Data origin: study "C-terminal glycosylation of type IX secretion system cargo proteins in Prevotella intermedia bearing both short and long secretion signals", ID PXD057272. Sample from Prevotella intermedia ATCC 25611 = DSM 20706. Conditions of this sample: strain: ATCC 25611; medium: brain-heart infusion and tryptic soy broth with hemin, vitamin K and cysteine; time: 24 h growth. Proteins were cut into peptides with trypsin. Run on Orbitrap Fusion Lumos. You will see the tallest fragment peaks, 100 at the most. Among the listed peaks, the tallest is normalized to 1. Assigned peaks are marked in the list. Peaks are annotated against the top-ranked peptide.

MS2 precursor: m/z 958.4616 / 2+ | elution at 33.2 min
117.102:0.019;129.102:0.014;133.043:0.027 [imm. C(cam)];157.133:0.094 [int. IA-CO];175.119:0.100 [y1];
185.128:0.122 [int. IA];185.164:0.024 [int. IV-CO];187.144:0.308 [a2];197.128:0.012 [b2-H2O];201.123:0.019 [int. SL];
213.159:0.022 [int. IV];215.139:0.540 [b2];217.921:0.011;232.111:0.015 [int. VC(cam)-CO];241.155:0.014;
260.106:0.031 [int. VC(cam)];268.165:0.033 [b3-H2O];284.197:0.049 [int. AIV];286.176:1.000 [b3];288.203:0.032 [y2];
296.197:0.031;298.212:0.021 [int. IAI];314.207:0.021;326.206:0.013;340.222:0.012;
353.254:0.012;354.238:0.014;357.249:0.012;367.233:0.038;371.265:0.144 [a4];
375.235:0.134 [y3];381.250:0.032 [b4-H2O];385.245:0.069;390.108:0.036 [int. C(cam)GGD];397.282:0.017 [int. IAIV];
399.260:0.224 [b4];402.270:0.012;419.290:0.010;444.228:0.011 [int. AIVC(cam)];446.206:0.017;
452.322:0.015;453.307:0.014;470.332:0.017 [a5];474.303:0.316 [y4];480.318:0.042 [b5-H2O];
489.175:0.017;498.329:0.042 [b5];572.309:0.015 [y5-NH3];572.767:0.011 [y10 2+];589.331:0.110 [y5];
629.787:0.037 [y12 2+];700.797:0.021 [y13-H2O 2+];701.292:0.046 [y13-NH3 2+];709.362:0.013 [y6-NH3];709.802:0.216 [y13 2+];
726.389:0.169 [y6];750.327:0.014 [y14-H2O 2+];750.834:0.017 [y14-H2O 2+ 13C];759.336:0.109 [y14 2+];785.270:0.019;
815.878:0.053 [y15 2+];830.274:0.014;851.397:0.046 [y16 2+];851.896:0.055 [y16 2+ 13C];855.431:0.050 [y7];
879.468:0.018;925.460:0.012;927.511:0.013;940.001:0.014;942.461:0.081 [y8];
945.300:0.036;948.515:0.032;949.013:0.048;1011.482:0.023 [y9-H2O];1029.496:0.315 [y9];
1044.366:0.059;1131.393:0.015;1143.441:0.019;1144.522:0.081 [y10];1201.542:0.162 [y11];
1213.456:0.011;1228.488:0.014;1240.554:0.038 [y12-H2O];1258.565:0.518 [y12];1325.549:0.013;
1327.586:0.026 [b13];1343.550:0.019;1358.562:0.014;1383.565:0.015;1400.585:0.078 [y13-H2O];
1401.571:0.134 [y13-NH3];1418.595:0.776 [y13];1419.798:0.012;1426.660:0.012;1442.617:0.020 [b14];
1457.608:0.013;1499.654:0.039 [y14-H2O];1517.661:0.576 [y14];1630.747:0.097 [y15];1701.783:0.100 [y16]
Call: TIAIVC(cam)GGDSSEHDVSLR
Posterior probability: 0.99
PTMs: carbamidomethylation on C6
Formula: C78H130N24O30S
Monoisotopic mass: 1914.9105 Da
Protein match: D-alanine--D-alanine ligase (ddl, A0A2M8TVZ4)
Position in protein: 7-24
Neutral mass: 1914.909 Da